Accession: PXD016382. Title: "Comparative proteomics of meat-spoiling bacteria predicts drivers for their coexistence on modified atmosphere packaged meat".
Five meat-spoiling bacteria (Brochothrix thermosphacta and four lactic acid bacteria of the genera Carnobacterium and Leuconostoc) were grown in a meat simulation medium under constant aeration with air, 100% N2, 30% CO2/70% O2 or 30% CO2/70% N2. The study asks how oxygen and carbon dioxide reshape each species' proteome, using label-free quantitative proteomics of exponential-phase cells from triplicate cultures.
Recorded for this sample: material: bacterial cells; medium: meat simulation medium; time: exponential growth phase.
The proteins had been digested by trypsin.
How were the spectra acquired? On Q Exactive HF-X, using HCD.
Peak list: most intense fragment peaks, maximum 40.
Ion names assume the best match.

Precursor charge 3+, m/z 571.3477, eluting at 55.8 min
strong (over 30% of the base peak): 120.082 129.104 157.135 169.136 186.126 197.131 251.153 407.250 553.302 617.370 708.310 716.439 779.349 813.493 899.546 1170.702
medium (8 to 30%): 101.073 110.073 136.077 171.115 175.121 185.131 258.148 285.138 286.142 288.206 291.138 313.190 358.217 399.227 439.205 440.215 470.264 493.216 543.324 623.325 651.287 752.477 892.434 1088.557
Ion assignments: 175.121 y1, 288.206 y2, 617.370 y5, 716.439 y6, 813.493 y7, 407.250 y7^2, 1170.702 y10, 171.115 b2, 258.148 b3, 752.477 b8, 899.546 b9, 358.217 int PLF, 120.082 immonium F
Candidate sequences:
#1 LGSVGKPLFPVSIEIR: confident, 99%
Modified residues: none | Chemical formula: C80H134N20O21 | Theoretical neutral mass: 1711.0032 Da | Precursor error: +10.5 ppm | Matched intensity: 39% | Bond coverage: 9 of 15 | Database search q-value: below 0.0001 | Measured neutral mass: 1711.021 Da